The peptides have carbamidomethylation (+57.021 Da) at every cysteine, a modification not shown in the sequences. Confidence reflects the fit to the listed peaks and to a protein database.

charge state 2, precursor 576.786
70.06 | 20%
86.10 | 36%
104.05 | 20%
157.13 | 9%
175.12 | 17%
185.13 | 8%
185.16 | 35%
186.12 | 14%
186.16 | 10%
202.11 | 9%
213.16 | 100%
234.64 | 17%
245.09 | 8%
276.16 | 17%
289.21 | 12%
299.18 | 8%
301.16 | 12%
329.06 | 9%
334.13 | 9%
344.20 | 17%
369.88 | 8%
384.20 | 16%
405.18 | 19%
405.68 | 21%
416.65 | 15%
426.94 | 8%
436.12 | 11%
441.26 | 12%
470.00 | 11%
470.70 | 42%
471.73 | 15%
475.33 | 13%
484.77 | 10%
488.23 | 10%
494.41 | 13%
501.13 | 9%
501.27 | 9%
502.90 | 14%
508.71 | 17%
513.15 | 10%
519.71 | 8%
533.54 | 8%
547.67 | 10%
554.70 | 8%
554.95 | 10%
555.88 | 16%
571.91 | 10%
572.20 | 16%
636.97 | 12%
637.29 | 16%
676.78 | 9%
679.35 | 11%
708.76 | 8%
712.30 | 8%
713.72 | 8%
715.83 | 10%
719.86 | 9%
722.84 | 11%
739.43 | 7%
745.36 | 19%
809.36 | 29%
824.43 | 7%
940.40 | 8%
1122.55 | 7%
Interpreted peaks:
| m/z | ion |
|---|---|
| 175.12 | y1+ |
| 712.30 | y6+ |
| 809.36 | y7+ |
| 405.18 | y7++ |
| 940.40 | y8+ |
| 470.70 | y8++ |
| 213.16 | b2+ |
| 344.20 | b3+ |
| 441.26 | b4+ |
| 745.36 | y7-CH4SO+ |
| 185.16 | a2+ |
| 70.06 | immonium P |
| 86.10 | immonium L/I |
| 104.05 | immonium M |
Possible sequences:
#1 VIMPM(+15.99)GFADR (0.85)
#2 none of these (0.15)
Theoretical neutral mass: 1151.5467 Da
Share of listed intensity explained: 41%
Bonds covered: 4 of 9
From protein: Alpha/beta fold hydrolase (mhpC, I3R766)

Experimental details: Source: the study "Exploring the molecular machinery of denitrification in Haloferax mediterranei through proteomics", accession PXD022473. Taxon: Haloferax mediterranei ATCC 33500. Sample conditions: strain: R-4 (ATCC 33500); material: membrane fraction (detergent micelles); genotype: wild type; treatment: anaerobic with 50 mM nitrate (denitrifying); time: 6 days anaerobic incubation; medium: 20% salt water with 0.5% yeast extract; extract: Triton X-100 solubilised membrane proteins; method: reversed-phase peptide LC, positive ESI QTOF, Auto MS/MS. Proteins were subjected to digestion with trypsin. Fragmented using CID.